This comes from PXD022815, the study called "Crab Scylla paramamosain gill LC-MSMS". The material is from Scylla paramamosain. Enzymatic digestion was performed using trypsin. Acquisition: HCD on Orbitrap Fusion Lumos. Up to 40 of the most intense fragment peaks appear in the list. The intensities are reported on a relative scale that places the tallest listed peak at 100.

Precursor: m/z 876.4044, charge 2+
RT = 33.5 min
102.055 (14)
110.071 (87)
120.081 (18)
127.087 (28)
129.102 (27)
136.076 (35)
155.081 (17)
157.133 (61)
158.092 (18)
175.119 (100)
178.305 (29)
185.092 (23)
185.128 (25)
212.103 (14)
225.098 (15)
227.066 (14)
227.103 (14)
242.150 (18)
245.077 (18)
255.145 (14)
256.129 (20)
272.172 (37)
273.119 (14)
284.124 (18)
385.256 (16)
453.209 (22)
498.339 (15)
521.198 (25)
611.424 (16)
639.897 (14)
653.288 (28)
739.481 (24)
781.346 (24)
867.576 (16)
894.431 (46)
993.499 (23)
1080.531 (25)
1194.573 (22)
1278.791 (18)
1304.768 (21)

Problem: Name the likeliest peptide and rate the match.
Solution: ALEDENSVLQAEYDR, 99%

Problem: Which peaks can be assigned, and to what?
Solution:
imm E	102.055
imm Y	136.076
a2	157.133
y1-NH3	158.092
y1	175.119
b2	185.128
internal-ED-H2O	227.066
internal-LQ	242.150
internal-ED	245.077
y2-NH3	273.119
y3	453.209
y5	653.288
y6	781.346
y7	894.431
y8	993.499
y9	1080.531
y10	1194.573

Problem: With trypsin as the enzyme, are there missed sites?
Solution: It has none.

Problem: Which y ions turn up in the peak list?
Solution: y1, y3, y5, y6, y7, y8, y9 and y10.

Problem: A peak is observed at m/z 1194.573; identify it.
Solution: m/z 1194.573 is y10: the last 10 residues (NSVLQAEYDR), charge 1+.